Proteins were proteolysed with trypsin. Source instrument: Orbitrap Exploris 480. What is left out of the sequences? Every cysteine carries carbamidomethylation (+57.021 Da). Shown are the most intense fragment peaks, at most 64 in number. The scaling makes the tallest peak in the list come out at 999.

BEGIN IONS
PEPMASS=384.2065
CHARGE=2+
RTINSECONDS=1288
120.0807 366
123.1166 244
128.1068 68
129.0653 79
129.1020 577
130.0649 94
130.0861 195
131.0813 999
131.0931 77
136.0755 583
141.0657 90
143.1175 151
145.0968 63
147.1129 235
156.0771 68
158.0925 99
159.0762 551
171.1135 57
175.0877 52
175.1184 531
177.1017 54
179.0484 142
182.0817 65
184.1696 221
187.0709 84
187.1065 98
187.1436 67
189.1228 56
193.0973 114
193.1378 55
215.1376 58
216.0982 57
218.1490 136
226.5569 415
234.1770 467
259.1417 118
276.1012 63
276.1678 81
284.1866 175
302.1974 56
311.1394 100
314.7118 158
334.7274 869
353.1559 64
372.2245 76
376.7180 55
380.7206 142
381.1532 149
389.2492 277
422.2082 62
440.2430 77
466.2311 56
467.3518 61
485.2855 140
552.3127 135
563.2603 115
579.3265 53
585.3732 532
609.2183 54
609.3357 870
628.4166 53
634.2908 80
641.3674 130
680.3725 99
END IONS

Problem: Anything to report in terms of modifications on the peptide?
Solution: No, none.

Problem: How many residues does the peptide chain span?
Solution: Number of residues: 7.

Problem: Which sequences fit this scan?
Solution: SAGYLTR
Probability: 99%

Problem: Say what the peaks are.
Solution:
m/z 131.0813: a2
m/z 136.0755: immonium Y
m/z 141.0657: b2-H2O
m/z 158.0925: y1-NH3
m/z 159.0762: b2
m/z 175.1184: y1
m/z 216.0982: b3
m/z 259.1417: y2-NH3
m/z 276.1678: y2
m/z 372.2245: y3-NH3
m/z 389.2492: y3
m/z 552.3127: y4
m/z 609.3357: y5
m/z 680.3725: y6